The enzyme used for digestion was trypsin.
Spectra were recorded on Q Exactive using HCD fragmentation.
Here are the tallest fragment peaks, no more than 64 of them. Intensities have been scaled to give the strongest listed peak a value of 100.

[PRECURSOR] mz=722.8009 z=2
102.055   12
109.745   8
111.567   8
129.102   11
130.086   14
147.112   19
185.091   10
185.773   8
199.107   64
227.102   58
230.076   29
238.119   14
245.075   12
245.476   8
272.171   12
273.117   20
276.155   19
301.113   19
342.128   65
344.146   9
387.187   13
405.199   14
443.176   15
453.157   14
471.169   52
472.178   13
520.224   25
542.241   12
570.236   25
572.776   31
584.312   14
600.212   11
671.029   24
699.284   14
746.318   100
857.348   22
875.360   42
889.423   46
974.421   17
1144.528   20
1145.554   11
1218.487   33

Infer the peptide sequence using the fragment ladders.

From precursor m/z 722.8009 and charge 2+, the neutral mass comes to 1443.587 Da.

The y-ion series, read from the C-terminus, with a start of 19.018 (water plus a proton):
y1 147.112: +128.094 = K
y2 276.155: +129.043 = E
y3 405.199: +129.044 = E
y4 520.224: +115.025 = D
y6 746.318: +226.094 = a mass that would fit E + P
y7 875.360: +129.042 = E
y8 974.421: +99.061 = V
y10 1218.487: +244.066 = a mass that would fit D + E
Spacing between the final y ion and MH+: 226.11 = a mass that would fit E + P

Here is the b series, read from the N-terminus and starting from a proton (1.007):
b2 227.102: +226.095 = a mass that would fit E + P
b3 342.128: +115.026 = D
b4 471.169: +129.041 = E
b5 570.236: +99.067 = V
b6 699.284: +129.048 = E

These singly charged ions give only part of the sequence: <226.095>DEVE<226.094>DEEK.

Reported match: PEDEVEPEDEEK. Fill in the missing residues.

226.095: PE, 226.095 by calculation
226.094: PE, 226.095 by calculation
Whole peptide: calculated 1443.589 Da, measured 1443.587.

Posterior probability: 0.99
What each peak is:
147.112  y1+
276.155  y2+
405.199  y3+
520.224  y4+
746.318  y6+
875.360  y7+
974.421  y8+
1218.487  y10+
227.102  b2+
342.128  b3+
471.169  b4+
570.236  b5+
699.284  b6+
129.102  y1-H2O+
130.086  y1-NH3+
387.187  y3-H2O+
857.348  y7-H2O+
453.157  b4-H2O+
199.107  a2+
443.176  a4+
542.241  a5+
245.075  ED internal
344.146  DEV internal
600.212  PEDEE internal
102.055  immonium E